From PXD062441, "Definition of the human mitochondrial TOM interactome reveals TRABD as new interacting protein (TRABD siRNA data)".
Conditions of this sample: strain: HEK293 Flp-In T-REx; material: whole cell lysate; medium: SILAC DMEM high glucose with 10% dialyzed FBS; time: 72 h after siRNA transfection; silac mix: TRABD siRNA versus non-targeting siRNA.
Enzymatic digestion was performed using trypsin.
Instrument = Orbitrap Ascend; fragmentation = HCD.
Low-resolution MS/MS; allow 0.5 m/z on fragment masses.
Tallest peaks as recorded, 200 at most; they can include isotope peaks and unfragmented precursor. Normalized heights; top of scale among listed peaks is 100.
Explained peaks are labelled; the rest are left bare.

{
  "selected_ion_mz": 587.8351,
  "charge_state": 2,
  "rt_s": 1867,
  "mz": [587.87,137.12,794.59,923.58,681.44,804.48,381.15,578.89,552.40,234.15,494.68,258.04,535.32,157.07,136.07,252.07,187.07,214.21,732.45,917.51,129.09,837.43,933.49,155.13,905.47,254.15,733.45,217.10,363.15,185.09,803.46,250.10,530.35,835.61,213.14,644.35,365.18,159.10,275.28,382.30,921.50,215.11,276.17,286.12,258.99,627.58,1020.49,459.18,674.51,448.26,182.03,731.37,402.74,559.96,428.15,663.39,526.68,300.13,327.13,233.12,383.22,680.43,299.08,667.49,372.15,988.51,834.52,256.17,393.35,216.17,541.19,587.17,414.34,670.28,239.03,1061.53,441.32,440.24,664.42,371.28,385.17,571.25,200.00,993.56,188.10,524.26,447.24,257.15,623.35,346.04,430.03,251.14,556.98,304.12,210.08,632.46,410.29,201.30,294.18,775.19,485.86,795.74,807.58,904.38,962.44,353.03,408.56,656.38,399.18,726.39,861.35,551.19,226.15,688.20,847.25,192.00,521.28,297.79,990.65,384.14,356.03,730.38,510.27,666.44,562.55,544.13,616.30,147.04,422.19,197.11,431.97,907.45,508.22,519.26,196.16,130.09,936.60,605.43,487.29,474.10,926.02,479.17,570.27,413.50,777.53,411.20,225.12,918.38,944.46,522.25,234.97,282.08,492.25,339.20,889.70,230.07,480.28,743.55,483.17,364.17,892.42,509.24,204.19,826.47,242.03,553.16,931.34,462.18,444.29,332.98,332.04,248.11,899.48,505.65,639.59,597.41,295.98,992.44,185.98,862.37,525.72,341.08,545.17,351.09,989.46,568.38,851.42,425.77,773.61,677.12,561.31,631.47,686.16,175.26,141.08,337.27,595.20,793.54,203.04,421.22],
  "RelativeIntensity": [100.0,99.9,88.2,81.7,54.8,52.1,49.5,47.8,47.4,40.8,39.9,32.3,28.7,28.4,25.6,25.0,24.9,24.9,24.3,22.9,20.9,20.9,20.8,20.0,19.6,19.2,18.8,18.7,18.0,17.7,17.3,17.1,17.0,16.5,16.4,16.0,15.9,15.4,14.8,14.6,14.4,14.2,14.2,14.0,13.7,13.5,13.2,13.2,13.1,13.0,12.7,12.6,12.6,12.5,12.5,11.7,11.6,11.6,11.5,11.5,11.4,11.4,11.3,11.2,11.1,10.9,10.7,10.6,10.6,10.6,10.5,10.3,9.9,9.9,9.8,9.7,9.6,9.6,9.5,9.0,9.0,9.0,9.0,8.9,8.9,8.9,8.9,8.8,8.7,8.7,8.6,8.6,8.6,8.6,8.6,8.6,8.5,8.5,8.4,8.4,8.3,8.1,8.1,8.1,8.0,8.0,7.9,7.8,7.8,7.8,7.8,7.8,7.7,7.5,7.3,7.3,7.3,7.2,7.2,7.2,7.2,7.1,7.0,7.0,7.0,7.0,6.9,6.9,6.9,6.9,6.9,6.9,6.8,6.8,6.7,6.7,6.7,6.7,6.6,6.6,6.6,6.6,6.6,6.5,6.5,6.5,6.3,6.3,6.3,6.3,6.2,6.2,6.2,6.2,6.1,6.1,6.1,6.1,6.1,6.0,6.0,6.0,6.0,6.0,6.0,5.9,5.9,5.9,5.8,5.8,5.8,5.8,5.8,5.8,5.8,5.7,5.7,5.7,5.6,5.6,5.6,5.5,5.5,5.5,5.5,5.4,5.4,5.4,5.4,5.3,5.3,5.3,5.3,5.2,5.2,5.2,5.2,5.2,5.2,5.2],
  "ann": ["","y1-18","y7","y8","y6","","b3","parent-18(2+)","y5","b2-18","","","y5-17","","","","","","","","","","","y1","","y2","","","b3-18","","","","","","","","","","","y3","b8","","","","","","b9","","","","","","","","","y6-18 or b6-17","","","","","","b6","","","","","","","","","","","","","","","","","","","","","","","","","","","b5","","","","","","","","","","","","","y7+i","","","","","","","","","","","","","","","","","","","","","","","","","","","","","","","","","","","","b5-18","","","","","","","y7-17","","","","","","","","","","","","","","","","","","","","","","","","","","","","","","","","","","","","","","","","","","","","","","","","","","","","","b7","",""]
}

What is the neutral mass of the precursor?
First m/z − 1.00728, then × 2: 1173.656 Da.

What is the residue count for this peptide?
10 residues long.

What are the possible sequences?
DK[Label:13C(6)15N(2)]ELEGLQVK[Label:13C(6)15N(2)]
Reliability: almost certain
Alternatives: none close

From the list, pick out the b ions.
b3, b5, b6, b7, b8 and b9.